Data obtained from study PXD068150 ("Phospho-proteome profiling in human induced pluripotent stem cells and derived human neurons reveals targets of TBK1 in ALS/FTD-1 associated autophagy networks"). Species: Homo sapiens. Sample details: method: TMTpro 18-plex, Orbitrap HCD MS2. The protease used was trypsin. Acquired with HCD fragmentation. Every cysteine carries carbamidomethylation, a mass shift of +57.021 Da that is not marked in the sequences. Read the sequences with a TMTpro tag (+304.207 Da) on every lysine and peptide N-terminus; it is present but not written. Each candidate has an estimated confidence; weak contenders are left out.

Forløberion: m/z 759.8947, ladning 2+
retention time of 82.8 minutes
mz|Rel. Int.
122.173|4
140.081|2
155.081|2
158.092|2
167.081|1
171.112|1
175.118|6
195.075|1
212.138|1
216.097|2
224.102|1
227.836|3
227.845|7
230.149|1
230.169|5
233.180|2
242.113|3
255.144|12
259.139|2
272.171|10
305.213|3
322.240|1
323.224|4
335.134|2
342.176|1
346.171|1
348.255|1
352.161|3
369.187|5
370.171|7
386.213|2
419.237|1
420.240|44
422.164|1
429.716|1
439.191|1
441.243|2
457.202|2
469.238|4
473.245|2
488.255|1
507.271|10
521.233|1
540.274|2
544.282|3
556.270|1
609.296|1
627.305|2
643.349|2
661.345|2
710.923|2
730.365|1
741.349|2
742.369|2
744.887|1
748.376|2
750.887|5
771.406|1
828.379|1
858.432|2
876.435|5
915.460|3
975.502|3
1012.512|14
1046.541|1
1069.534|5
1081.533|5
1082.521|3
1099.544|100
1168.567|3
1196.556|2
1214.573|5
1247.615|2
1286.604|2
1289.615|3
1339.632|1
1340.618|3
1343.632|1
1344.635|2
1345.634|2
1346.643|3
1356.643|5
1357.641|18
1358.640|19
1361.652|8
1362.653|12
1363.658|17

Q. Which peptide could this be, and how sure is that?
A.
#1 N(deam)SPGSQVASNPR (confidence 0.99)

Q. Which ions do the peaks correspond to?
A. 155.081 int. PG, 158.092 y1-NH3, 171.112 int. VA, 175.118 y1, 216.097 int. SQ, 224.102 int. SPG-H2O, 242.113 int. SPG, 255.144 y2-NH3, 272.171 y2, 305.213 whole tag, 369.187 y3-NH3, 370.171 int. PGSQ, 386.213 y3, 420.240 b1, 469.238 int. PGSQV, 473.245 y4, 507.271 b2, 540.274 int. PGSQVA, 544.282 y5, 643.349 y6, 661.345 b4, 730.365 b5-H2O, 748.376 b5, 750.887 parent-H2O++, 771.406 y7, 858.432 y8, 876.435 b6, 915.460 y9, 975.502 b7, 1012.512 y10, 1046.541 b8, 1081.533 y11-H2O, 1082.521 y11-NH3, 1099.544 y11, 1247.615 b10

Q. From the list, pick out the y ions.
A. y1, y2, y3, y4, y5, y6, y7, y8, y9, y10 and y11.

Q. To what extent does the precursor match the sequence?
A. The calculated m/z is 759.8952, so the error is -0.7 ppm.

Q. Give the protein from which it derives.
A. 5'-3' exoribonuclease 2 (XRN2, Q9H0D6), residues 447 to 458.